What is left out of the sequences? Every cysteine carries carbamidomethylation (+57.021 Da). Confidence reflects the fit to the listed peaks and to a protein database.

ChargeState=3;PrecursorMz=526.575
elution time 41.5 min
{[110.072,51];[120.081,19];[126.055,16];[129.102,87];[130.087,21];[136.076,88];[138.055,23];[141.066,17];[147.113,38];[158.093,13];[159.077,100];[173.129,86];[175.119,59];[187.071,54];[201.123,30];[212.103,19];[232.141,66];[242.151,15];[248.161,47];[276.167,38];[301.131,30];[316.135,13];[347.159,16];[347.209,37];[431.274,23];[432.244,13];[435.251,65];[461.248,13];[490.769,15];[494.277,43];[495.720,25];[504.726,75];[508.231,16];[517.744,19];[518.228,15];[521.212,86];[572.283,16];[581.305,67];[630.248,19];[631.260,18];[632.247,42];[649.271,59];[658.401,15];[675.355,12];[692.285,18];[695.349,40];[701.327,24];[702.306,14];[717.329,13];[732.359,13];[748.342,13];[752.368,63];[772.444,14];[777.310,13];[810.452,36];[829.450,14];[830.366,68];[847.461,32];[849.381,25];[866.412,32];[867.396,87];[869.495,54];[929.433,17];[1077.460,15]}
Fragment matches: no ion series assigned
Proposed peptides: unassigned
Neutral mass: 1576.703 Da

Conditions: Species: Homo sapiens. Enzyme used for proteolysis: trypsin. Acquisition details: instrument Q Exactive HF, fragmentation HCD.